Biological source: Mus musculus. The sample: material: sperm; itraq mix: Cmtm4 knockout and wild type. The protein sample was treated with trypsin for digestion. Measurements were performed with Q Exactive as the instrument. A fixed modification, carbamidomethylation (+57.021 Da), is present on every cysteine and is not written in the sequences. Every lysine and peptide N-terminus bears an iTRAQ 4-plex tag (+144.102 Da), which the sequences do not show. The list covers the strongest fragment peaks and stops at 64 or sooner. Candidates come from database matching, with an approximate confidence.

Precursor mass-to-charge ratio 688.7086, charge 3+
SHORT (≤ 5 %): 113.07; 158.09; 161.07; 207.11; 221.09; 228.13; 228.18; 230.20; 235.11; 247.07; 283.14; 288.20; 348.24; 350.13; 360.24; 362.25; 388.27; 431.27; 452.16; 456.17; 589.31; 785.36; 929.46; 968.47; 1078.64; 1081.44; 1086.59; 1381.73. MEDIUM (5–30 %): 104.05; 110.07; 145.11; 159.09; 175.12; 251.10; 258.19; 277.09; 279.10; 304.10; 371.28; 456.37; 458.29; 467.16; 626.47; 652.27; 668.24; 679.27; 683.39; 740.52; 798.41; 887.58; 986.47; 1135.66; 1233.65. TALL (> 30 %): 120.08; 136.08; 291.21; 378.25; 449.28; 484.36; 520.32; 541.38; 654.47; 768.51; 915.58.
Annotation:
mz,ion
291.21,y1+
378.25,y2+
449.28,y3+
520.32,y4+
683.39,y5+
798.41,y6+
929.46,y7+
986.47,y8+
258.19,b1+
371.28,b2+
484.36,b3+
541.38,b4+
654.47,b5+
768.51,b6+
915.58,b7+
1078.64,b8+
1135.66,b9+
1381.73,b11+
360.24,y2-H2O+
431.27,y3-H2O+
968.47,y8-H2O+
230.20,a1+
456.37,a3+
626.47,a5+
740.52,a6+
887.58,a7+
207.11,int(YA-CO)
221.09,int(YG)
228.13,int(LN)
235.11,int(YA)
247.07,int(MD)
251.10,int(DY-CO)
279.10,int(DY)
304.10,int(GMD)
350.13,int(DYA)
467.16,int(YGMD)
104.05,imm. M
120.08,imm. F
136.08,imm. Y
145.11,cleaved tag
Assignment: ILLGLNFYGMDYAASK
Confidence: 99%
Chemical formula: C91[13C]6H150N20[15N]2O25S | Theoretical neutral mass: 2063.1005 Da | Precursor mass error: +1.7 ppm | Explained intensity: 87% | Source protein: Chitinase domain-containing protein 1 (Chid1, Q922Q9) | Precursor neutral mass: 2063.104 Da | Residues whose order the peaks leave open: none